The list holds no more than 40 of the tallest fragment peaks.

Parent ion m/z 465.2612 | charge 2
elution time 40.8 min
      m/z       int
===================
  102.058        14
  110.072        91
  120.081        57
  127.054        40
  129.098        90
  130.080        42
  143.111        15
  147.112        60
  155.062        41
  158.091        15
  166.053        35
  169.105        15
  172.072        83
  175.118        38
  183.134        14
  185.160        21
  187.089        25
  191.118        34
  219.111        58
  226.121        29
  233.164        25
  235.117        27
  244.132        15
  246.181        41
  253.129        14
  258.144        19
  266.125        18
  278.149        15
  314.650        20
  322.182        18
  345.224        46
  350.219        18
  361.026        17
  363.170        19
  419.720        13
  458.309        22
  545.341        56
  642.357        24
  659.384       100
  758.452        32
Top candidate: GNVNSIGIR (99%)
Modifications: none
Elemental formula: C38H68N14O13
Precursor mass error: -1.3 ppm
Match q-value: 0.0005
Measured neutral mass: 928.508 Da
What each peak is:
175.118 → y1
345.224 → y3
458.309 → y4
545.341 → y5
659.384 → y6
758.452 → y7
172.072 → b2
158.091 → y1-NH3
642.357 → y6-NH3
253.129 → b3-H2O
258.144 → internal SIG

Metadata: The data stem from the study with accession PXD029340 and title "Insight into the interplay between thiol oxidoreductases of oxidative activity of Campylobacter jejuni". Organism(s): Campylobacter jejuni subsp. jejuni 81116. Sample conditions: strain: 81116; genome: CP000814; material: cells; extract: periplasmic proteins (osmotic shock, TCA precipitation); medium: BHI with 5% fetal bovine serum; time: 16-18 h; setting: microaerobic, 37 °C. The proteins were cleaved with trypsin. Spectra were acquired on Q Exactive.